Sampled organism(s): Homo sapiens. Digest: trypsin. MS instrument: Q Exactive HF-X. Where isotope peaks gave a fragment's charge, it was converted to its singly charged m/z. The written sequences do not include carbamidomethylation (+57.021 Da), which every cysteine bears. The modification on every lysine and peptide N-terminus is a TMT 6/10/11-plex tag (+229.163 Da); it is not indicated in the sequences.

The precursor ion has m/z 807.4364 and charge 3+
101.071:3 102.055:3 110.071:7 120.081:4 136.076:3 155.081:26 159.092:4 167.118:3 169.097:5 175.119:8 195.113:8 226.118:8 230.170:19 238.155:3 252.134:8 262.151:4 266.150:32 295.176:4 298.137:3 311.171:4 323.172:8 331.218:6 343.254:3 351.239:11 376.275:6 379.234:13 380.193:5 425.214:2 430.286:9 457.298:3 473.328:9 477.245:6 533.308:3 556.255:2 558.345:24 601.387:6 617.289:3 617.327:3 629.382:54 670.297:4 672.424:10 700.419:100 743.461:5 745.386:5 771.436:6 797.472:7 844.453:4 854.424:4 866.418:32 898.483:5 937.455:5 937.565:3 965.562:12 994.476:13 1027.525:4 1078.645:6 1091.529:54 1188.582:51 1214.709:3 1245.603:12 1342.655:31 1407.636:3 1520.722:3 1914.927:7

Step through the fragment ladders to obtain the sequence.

The neutral mass of the precursor (m/z 807.4364, 3+) is 2419.287 Da.

The y ions, taken from the C-terminus, build up from water plus a proton (19.018):
y1 175.119: +156.101 = R
y2 262.151: +87.032 = S
y3 425.214: +163.063 = Y
y4 556.255: +131.041 = M
y5 670.297: +114.042 = N
y7 866.418: +196.121 = possibly P + V
y8 937.455: +71.037 = A
y9 994.476: +57.021 = G
y10 1091.529: +97.053 = P
y11 1188.582: +97.053 = P
y12 1245.603: +57.021 = G
y13 1342.655: +97.052 = P
Beyond the last y ion, up to the whole peptide (MH+): 1077.64 = residues not identified by this step

b series, read from the N-terminus, starting from a proton (1.007):
b1 331.218: +330.211 = T with the terminal +229.16
b2 430.286: +99.068 = V
b3 558.345: +128.059 = Q
b4 629.382: +71.037 = A
b5 700.419: +71.037 = A
b6 797.472: +97.053 = P
b8 965.562: +168.090 = possibly A + P
b9 1078.645: +113.083 = L/I

Reading, N- to C-terminus: TVQAAP<168.090>LPGPPGA<196.121>NMYSR (unresolved stretches are given as masses). Each L may be isoleucine.

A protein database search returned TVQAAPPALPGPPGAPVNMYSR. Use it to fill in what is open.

Gap 168.090 -> PA (168.090)
Gap 196.121 -> PV (196.121)
Whole peptide: calculated 2419.288 Da, measured 2419.287.

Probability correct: 99%
Ions assigned:
ion	m/z
b5	700.419
y10	1091.529
b4	629.382
y11	1188.582
y7	866.418
internal APP	266.150
y13	1342.655
internal PG	155.081
b3	558.345
cleaved tag	230.170
y9	994.476
internal PPAL	379.234
b8	965.562
y12	1245.603
a5	672.424
b2	430.286
internal PPGA	323.172
internal PGA	226.118
internal PP	195.113
internal PGP	252.134
y1	175.119
b6	797.472
b1	331.218
a4	601.387
internal PGPPGA	477.245
b9	1078.645
internal AP	169.097
y8	937.455
internal PVN	311.171
y5	670.297
y2	262.151
immonium Y	136.076
a8	937.565
b11-H2O	1214.709
immonium Q	101.071
internal PP-CO	167.118
internal PPALPG	533.308
y3	425.214
y4	556.255